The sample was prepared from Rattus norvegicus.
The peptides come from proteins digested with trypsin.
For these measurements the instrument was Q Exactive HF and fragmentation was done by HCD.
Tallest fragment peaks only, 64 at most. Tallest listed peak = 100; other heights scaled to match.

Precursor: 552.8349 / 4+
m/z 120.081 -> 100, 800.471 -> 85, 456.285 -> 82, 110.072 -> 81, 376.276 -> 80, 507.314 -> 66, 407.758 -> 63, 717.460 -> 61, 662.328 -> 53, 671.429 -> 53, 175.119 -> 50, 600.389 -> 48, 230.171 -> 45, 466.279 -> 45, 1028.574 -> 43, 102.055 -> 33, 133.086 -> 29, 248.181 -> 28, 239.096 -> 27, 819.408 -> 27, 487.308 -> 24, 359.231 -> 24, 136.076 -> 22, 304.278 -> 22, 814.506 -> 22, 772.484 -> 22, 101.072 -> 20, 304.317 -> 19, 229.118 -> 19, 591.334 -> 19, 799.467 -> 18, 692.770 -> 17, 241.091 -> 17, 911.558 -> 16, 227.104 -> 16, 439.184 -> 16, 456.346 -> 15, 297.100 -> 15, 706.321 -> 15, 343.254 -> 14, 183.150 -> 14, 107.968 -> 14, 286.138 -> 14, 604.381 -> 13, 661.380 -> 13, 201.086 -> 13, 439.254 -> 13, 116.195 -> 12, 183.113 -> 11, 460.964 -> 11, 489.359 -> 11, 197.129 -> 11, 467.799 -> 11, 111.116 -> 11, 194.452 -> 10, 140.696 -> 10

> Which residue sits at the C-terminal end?
Residue: lysine (K).

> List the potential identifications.
(+229.16)-LGSIAEIDLGVPPPIMK(+229.16) (99%)

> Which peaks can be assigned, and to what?
102.055 E immonium, 197.129 int VP, 201.086 int AE, 229.118 int ID, 230.171 intact tag, 286.138 int DLG, 343.254 b1, 359.231 y4²⁺, 376.276 y1, 407.758 y5²⁺, 456.285 y6²⁺, 487.308 b3, 507.314 y2, 600.389 b4, 671.429 b5, 717.460 y4, 800.471 b6, 814.506 y5, 911.558 y6, 1028.574 b8

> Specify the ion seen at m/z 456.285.
m/z: 456.285 | Ion: y6²⁺ | Description: the last 6 residues (PPPIMK), charge 2+

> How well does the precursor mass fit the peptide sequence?
theoretical_mz=552.8324; error=+4.5 ppm.

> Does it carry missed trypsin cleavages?
No missed sites.